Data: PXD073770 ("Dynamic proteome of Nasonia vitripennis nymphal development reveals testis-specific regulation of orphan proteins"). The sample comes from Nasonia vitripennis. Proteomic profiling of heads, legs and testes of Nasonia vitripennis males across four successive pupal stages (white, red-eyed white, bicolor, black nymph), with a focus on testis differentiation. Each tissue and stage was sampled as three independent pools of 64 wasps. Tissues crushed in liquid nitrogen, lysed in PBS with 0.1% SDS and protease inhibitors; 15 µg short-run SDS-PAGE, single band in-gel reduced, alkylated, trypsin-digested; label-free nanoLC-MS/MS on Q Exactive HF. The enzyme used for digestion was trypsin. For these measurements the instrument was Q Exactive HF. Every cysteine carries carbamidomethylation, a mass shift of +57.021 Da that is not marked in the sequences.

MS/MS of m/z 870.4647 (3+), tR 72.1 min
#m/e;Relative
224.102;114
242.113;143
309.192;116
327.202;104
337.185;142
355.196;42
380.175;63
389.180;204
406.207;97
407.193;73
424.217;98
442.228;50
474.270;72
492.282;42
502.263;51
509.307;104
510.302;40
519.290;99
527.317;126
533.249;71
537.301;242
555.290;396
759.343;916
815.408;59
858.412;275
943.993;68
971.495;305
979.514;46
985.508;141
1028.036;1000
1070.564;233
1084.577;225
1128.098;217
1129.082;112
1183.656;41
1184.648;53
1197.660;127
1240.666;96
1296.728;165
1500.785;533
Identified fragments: {"533.249": "y4", "759.343": "y6", "380.175": "y6++", "858.412": "y7", "971.495": "y8", "1070.564": "y9", "1183.656": "y10", "1240.666": "y11", "1500.785": "y13", "943.993": "y18++", "979.514": "y19++", "1028.036": "y20++", "1084.577": "y21++", "1128.098": "y22++", "242.113": "b3", "355.196": "b4", "442.228": "b5", "224.102": "b3-H2O", "337.185": "b4-H2O", "424.217": "b5-H2O", "537.301": "b6-H2O", "327.202": "a4"}
Hits:
#1 GPSISLPAGGSGKPYGIVIVPETCPR [99%]
Modified residues: only the fixed ones
Elemental formula: C116H189N31O35S
Calculated mass: 2608.3683 Da
Error: +1.5 ppm
Intensity explained: 71%
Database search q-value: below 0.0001
Observed mass: 2608.372 Da
Order not shown by the fragments: G1-S3, G9-K13, P14-Y15, P21-E22, T23-R26